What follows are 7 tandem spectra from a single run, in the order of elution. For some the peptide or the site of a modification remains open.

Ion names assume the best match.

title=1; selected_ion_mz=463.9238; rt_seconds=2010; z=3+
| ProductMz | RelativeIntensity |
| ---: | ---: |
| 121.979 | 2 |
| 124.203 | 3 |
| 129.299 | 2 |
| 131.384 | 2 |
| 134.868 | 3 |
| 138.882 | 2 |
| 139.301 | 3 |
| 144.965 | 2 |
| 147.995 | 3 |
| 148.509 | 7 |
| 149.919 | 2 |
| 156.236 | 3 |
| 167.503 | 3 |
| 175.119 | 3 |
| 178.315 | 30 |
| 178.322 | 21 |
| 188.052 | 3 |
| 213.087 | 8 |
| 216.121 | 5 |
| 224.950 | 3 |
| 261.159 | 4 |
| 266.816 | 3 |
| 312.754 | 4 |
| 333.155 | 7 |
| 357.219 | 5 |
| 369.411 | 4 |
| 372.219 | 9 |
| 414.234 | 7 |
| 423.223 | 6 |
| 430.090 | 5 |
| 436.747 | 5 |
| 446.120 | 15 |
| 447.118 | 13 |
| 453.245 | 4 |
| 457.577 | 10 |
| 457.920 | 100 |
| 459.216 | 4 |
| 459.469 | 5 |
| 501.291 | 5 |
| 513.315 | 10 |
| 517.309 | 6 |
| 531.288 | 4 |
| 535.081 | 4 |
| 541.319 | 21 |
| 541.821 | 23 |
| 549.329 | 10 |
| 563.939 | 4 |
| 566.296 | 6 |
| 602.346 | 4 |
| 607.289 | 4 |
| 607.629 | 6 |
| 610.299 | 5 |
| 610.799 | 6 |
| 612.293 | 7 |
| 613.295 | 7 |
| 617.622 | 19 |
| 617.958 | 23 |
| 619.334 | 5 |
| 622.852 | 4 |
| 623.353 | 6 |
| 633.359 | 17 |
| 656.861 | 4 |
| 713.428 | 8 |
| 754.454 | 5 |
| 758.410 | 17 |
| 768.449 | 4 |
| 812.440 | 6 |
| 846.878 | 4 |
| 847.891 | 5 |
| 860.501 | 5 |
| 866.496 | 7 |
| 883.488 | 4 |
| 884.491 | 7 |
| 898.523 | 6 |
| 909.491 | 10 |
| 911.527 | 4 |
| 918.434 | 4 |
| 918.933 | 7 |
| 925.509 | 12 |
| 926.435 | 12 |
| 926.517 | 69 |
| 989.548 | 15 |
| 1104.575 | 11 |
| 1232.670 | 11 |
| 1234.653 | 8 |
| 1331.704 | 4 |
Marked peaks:
| m/z | ion |
|---|---|
| 175.119 | y1 +R |
| 549.329 | y9²⁺ |
| 758.410 | z6 |
| 541.319 | z9²⁺ +IIP |
| 622.852 | z10²⁺ +Y |
| 423.223 | c3 +EYI |
| 633.359 | c5 +IP |
| 989.548 | c8 +KPM |
| 1104.575 | c9 +D |
| 1232.670 | c10 +K |
| 457.920 | p-H2O³⁺ |
| 541.821 | z9²⁺+i |
Top candidate: EYIIPKPMDKR (50%); or anything else (50%)

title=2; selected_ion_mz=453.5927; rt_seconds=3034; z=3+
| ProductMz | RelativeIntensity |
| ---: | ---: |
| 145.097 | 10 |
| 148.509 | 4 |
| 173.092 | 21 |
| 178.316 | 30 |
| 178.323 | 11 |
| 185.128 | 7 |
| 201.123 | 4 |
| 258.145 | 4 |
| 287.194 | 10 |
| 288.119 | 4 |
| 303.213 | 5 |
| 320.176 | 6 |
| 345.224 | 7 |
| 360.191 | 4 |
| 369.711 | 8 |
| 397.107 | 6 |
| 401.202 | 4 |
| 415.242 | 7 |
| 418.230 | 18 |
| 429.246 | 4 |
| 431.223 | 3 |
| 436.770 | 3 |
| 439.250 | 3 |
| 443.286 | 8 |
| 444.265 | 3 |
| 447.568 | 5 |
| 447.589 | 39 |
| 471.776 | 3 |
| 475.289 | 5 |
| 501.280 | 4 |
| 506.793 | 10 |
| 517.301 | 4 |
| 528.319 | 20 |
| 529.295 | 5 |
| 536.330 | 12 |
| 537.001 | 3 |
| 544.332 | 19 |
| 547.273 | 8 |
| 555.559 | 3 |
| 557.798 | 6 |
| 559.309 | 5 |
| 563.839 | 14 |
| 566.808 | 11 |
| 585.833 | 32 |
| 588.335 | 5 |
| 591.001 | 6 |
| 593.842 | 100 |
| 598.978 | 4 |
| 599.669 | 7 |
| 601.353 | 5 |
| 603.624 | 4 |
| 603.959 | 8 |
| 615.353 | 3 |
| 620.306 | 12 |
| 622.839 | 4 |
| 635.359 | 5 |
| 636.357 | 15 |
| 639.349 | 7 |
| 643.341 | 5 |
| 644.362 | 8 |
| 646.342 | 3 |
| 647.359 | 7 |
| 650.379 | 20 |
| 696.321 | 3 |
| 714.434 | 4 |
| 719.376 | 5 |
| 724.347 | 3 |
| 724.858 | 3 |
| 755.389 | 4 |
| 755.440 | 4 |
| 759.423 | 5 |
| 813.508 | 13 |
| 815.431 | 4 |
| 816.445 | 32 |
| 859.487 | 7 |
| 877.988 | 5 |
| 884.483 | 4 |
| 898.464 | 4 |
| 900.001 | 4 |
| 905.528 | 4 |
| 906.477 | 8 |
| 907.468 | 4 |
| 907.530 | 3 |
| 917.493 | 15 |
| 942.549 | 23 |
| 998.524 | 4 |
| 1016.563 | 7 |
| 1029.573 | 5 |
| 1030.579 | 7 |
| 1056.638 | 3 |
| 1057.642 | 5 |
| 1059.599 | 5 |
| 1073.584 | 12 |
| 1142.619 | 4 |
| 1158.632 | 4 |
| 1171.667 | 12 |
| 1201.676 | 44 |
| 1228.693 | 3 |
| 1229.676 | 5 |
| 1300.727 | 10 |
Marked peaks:
| m/z | ion |
|---|---|
| 303.213 | y2 +KR |
| 536.330 | y10²⁺ |
| 593.842 | y11²⁺ +D |
| 644.362 | y12²⁺ +T |
| 287.194 | z2 +KR |
| 443.286 | z4 +VG |
| 544.332 | z5 +T |
| 601.353 | z6 +G |
| 714.434 | z7 +I |
| 813.508 | z8 +V |
| 942.549 | z9 +E |
| 471.776 | z9²⁺ |
| 528.319 | z10²⁺ +L |
| 585.833 | z11²⁺ +D |
| 636.357 | z12²⁺ +T |
| 173.092 | b2 +AT |
| 288.119 | b3 +D |
| 401.202 | b4 +L |
| 418.230 | c4 |
| 547.273 | c5 +E |
| 646.342 | c6 +V |
| 759.423 | c7 +I |
| 816.445 | c8 +G |
| 917.493 | c9 +T |
| 1016.563 | c10 +V |
| 1073.584 | c11 +G |
| 1201.676 | c12 +K |
| 635.359 | y12-H2O²⁺ |
| 345.224 | z3+H |
| 1056.638 | z10+H |
| 1171.667 | z11+H |
| 145.097 | a2 |
| 447.589 | p-H2O³⁺ |
| 201.123 | int TV |
| 258.145 | int GTV |
Top candidate: ATDLEVIGTVGKR (99%)
PTMs: none
Monoisotopic mass: 1357.7565 Da

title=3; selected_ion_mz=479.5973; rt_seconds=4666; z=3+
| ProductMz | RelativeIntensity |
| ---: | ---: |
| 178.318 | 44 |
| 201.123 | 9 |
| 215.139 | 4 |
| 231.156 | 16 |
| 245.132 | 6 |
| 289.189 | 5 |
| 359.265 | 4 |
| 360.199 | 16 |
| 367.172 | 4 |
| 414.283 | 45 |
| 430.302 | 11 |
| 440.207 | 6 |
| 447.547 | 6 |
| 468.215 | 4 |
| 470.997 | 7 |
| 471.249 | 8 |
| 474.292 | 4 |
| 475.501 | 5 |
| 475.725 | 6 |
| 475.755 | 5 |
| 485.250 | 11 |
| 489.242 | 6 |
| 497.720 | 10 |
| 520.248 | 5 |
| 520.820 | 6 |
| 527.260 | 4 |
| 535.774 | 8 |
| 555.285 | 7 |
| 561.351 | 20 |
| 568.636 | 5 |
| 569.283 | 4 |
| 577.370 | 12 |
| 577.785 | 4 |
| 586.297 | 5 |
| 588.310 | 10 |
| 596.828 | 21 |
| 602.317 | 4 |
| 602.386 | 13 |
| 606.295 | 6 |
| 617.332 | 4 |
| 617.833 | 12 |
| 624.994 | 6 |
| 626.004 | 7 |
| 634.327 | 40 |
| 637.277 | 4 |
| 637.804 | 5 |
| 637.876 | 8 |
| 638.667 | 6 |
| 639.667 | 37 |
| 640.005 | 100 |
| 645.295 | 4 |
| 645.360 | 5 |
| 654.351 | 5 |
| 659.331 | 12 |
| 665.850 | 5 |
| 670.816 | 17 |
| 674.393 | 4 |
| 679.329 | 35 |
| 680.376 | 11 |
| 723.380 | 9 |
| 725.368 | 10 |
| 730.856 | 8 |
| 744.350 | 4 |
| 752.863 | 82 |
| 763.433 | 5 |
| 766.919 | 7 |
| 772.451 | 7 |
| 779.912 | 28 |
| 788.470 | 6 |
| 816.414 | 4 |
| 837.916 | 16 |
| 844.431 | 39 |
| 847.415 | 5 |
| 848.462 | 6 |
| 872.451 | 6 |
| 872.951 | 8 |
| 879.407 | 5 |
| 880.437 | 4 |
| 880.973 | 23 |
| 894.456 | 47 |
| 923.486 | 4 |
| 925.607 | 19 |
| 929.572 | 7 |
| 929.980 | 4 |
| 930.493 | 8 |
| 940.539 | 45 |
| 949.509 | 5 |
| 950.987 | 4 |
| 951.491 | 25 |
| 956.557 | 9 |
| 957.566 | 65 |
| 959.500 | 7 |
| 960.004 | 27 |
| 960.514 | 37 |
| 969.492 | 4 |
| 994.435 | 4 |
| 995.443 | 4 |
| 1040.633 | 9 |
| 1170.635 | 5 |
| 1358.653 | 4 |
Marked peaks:
| m/z | ion |
|---|---|
| 596.828 | y11²⁺ |
| 645.360 | z12²⁺ |
| 245.132 | b2 +MI |
| 637.277 | c6 |
| 847.415 | c8 +LP |
| 1170.635 | c11 +LPL |
| 654.351 | c12²⁺ +H |
| 588.310 | y11-NH3²⁺ |
Top candidate: MIGSC[Carbamidomethyl]ALPLPLHK (35%); or anything else (65%)
Further peaks fit a co-eluting peptide: RGEEVHMLTTGEFAVLK [z=4] - y3 359.265, y4 430.302, y5 577.370, y7 763.433

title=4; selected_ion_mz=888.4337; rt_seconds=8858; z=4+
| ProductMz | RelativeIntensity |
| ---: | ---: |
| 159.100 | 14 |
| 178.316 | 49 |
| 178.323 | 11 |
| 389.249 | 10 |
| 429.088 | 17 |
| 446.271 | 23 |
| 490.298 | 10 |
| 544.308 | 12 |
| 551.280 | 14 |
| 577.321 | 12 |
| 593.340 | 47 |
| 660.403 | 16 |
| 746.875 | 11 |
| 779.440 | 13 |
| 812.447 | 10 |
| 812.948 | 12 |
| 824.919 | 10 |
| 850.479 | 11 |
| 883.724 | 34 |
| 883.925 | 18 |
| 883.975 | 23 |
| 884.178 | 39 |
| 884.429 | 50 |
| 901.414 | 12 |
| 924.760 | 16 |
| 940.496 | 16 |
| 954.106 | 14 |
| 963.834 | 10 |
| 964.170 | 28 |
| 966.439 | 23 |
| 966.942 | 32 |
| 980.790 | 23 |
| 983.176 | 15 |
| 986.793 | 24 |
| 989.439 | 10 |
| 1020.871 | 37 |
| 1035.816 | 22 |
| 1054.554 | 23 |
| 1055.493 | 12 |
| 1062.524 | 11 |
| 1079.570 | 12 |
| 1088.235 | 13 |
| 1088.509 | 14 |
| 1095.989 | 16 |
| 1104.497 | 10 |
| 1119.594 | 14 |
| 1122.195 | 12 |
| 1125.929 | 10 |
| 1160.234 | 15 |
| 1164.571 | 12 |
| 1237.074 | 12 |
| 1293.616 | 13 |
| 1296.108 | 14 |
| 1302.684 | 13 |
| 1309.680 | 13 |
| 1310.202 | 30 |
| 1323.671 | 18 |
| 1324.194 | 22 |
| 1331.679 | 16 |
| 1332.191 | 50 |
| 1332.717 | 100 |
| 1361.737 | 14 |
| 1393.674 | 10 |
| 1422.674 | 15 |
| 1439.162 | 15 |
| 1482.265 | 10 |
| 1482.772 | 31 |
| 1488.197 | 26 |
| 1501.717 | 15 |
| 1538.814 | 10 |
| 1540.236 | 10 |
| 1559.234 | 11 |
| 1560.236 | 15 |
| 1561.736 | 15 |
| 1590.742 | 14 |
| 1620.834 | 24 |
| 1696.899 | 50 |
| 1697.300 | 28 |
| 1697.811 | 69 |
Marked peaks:
| m/z | ion |
|---|---|
| 389.249 | y3 +TLR |
| 446.271 | y4 +G |
| 593.340 | y5 +F |
| 779.440 | y7 +SV |
| 850.479 | y8 +A |
| 159.100 | z1 +R |
| 577.321 | z5 |
| 966.439 | z18²⁺ |
| 1095.989 | z21²⁺ +AGM |
| 1237.074 | z24²⁺ +KPG |
| 1293.616 | z25²⁺ +L |
| 1393.674 | z27²⁺ +IS |
| 1122.195 | z33³⁺ |
| 924.760 | b28³⁺ |
| 986.793 | b30³⁺ +SV |
| 1035.816 | b31³⁺ +F |
| 1088.509 | b33³⁺ +GT |
| 551.280 | c5 |
| 1079.570 | c11 |
| 1361.737 | c14 +KPG |
| 1620.834 | c17 +AGM |
| 1062.524 | c21²⁺ |
| 1488.197 | c30²⁺ |
| 1561.736 | c31²⁺ +F |
| 1697.300 | c34²⁺ +GTL |
| 883.925 | p-H2O⁴⁺ |
| 884.178 | p-NH3⁴⁺ |
| 884.429 | p-NH3⁴⁺+i |
| 966.942 | z18²⁺+i |
| 1697.811 | c34²⁺+i |
Top candidate: GITFDTGGISLKPGAGMDEMKYDMGGAASVFGTLR (90%)
PTMs: none
Monoisotopic mass: 3549.6942 Da

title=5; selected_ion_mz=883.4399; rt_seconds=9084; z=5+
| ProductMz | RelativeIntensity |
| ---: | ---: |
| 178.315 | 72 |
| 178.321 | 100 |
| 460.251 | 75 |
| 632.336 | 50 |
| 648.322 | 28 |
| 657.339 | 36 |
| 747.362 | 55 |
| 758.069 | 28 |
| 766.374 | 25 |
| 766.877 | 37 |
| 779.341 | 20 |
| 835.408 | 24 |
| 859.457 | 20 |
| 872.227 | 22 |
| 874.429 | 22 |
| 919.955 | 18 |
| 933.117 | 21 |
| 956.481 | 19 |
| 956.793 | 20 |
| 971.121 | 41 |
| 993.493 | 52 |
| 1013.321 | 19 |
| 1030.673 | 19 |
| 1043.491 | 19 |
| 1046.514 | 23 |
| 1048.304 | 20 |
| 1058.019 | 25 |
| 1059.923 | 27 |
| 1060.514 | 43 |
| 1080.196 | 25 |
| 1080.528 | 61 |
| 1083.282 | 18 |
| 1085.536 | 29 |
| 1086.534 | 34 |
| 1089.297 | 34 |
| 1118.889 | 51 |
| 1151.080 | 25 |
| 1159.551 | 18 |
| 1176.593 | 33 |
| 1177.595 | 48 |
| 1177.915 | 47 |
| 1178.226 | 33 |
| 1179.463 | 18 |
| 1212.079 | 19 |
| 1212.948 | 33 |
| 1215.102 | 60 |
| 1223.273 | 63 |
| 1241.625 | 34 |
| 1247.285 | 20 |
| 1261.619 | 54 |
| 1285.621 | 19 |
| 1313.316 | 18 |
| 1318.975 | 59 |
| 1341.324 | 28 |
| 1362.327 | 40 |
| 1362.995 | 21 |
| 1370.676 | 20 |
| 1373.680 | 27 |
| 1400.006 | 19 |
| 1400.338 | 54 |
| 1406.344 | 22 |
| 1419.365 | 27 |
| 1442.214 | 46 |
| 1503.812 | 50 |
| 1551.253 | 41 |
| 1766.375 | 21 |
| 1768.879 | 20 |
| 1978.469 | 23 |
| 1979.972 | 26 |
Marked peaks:
| m/z | ion |
|---|---|
| 1085.536 | y29³⁺ |
| 779.341 | z7 |
| 1060.514 | z10 +APL |
| 657.339 | z12²⁺ +RP |
| 766.374 | z14²⁺ +SM |
| 919.955 | z17²⁺ +IGH |
| 993.493 | z18²⁺ +F |
| 1058.019 | z19²⁺ +E |
| 971.121 | z26³⁺ |
| 1046.514 | z28³⁺ +LI |
| 1080.196 | z29³⁺ +T |
| 1223.273 | z33³⁺ |
| 1261.619 | z34³⁺ +D |
| 1318.975 | z36³⁺ +TA |
| 1400.006 | z38³⁺ +NE |
| 460.251 | c4 |
| 632.336 | c6 +TA |
| 747.362 | c7 +D |
| 1176.593 | c11 |
| 1503.812 | c14 +TLI |
| 859.457 | c16²⁺ +DV |
| 1215.102 | c22²⁺ |
| 1442.214 | c26²⁺ |
| 1551.253 | c28²⁺ +SM |
| 1086.534 | c29³⁺ +R |
| 1118.889 | c30³⁺ +P |
| 1241.625 | c34³⁺ |
| 1341.324 | c37³⁺ +DPS |
| 1419.365 | c39³⁺ +SF |
| 766.877 | z14²⁺+i |
| 1080.528 | z29³⁺+i |
| 1177.595 | c11+i |
| 1400.338 | z38³⁺+i |
Top candidate: AKNETADKPFGTLIDVYQSGFEFIGHSMRPAPLSDPSSFR (99%)
PTMs: none
Monoisotopic mass: 4412.1536 Da

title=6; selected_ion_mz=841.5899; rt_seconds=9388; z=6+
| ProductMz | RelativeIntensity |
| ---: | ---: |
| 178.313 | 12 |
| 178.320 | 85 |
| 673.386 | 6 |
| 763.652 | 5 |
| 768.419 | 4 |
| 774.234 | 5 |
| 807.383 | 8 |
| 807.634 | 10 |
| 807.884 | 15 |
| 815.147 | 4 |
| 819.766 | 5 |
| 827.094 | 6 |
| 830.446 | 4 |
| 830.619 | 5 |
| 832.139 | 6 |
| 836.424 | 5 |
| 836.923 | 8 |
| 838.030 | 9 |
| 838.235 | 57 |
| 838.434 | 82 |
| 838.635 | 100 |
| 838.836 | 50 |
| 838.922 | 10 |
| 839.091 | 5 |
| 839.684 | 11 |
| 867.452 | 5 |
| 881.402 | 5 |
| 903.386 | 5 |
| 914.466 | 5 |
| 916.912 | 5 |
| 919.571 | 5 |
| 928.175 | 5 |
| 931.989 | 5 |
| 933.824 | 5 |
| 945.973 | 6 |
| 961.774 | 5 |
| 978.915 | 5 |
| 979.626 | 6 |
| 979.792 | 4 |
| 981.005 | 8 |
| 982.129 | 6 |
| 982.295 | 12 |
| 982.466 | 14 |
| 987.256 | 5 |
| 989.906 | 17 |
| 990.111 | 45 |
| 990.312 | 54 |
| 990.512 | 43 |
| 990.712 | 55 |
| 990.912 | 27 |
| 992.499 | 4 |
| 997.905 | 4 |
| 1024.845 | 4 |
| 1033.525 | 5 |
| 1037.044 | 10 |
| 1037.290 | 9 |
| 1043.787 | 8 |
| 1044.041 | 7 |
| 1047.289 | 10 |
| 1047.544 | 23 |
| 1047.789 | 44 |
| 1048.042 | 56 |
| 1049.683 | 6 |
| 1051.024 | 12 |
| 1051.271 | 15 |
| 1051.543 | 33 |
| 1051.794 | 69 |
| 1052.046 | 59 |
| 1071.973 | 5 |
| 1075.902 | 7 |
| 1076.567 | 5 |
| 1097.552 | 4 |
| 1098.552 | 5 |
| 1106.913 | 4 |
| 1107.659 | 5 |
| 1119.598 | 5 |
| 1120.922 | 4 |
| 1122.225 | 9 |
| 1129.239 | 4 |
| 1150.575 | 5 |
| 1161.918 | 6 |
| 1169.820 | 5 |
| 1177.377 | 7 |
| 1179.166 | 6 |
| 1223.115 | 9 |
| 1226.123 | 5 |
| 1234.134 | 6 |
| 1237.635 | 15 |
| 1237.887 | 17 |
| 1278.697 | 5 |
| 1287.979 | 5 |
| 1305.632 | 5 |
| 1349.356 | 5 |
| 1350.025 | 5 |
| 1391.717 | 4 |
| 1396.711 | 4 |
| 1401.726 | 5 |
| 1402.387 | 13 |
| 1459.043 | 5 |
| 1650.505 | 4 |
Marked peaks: nothing assigned
Top candidate: unassigned

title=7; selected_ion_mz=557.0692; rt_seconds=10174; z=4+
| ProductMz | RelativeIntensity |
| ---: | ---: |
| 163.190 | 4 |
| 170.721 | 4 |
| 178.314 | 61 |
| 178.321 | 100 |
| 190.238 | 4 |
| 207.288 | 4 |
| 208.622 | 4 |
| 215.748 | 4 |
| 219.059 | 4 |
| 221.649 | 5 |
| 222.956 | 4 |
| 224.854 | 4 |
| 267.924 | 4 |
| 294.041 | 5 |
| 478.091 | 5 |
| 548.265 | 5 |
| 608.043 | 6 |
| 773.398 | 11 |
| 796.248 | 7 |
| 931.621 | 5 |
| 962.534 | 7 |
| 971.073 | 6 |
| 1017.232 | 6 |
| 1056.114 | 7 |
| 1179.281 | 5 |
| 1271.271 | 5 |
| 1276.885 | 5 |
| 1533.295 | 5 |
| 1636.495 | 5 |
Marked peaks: nothing assigned
Top candidate: unassigned

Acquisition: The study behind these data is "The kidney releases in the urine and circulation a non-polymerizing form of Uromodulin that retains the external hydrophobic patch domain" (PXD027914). Digestion of the proteins employed trypsin. Peptides were fragmented with EThcD.